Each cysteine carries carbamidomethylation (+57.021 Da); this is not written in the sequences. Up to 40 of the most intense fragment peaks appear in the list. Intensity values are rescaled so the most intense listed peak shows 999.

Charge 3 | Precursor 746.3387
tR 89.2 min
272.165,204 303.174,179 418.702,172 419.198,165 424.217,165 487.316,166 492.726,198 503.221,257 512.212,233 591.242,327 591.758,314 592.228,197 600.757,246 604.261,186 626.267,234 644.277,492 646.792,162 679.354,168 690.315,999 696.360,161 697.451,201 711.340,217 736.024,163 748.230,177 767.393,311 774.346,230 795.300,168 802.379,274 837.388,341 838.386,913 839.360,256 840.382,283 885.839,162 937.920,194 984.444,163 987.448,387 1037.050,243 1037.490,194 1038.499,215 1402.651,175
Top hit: YTPSGHAGAAASESLFVSNHAY (confidence 90%)
Modifications: none
Precursor error: -10.8 ppm
Share of listed intensity explained: 37%
Cleavages seen: 6 of 21
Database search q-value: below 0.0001
Residues the ladder does not order: Y1-A11, S12-E13, S18-Y22
Fragment annotation:
y7^2: 419.198
b11^2: 492.726
y5: 591.242
b13-H2O^2: 591.758
b13^2: 600.757
b14^2: 644.277
y6: 690.315
b16^2: 774.346
y7: 837.388
b11: 984.444
y9: 1037.490
y9 M+1: 1038.499

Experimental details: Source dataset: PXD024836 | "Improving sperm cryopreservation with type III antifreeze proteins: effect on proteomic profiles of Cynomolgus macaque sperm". The sample: organism: Macaca fascicularis; material: sperm. Proteolysis: trypsin. Acquisition instrument: timsTOF Pro.